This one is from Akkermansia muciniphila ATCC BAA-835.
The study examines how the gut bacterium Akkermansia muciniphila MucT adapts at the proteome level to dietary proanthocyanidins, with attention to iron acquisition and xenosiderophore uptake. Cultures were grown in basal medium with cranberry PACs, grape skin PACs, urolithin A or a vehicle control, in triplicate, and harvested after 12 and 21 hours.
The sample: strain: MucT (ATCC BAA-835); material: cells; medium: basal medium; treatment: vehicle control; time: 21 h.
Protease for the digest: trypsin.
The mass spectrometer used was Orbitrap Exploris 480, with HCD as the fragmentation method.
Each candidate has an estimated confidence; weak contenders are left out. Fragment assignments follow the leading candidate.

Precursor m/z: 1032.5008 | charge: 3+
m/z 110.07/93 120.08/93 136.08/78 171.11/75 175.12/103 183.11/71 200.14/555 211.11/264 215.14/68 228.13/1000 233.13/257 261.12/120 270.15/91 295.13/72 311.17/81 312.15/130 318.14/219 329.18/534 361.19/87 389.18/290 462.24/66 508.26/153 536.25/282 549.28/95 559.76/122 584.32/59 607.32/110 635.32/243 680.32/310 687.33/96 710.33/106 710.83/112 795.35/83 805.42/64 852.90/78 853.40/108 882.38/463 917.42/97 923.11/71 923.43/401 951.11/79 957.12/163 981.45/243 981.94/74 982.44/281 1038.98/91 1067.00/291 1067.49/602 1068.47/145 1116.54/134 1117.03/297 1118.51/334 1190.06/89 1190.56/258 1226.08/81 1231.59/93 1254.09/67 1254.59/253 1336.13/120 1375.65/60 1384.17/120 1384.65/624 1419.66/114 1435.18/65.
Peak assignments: y1 at 175.12, y3 at 462.24, y4 at 549.28, y5 at 680.32, y6 at 795.35, y7 at 882.38, y8 at 981.45, y9 at 1118.51, y9²⁺ at 559.76, y10 at 1231.59, y12 at 1419.66, y12²⁺ at 710.33, y15²⁺ at 852.90, y16²⁺ at 917.42, y17²⁺ at 981.94, y21²⁺ at 1190.06, y23²⁺ at 1254.09, y25³⁺ at 923.11, b2 at 228.13, b3 at 329.18, b2-NH3 at 211.11, b3-H2O at 311.17, b3-NH3 at 312.15, a2 at 200.14, int GL at 171.11, int LT at 215.14, int PY-CO at 233.13, int PY at 261.12, int PYG at 318.14, int PYGA at 389.18, int PYGAF at 536.25, int PYGAFV at 635.32, H immonium at 110.07, F immonium at 120.08, Y immonium at 136.08, y12²⁺+i at 710.83, y15²⁺+i at 853.40, y8+i at 982.44
Proposed peptide: NLTPYGAFVGLEEGIDGMIHVSDMSWTR
ID confidence: 0.90
Mods: none | Formula: C137H207N35O43S2 | Precursor mass error: +9.0 ppm | Share of listed intensity explained: 62% | Bonds covered: 17 of 27 | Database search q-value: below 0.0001 | Precursor neutral mass: 3094.481 Da | Residues whose order the peaks leave open: N1-L2, P4-Y5, G6-A7, F8-L11, G14-D16, G17-M18, W26-T27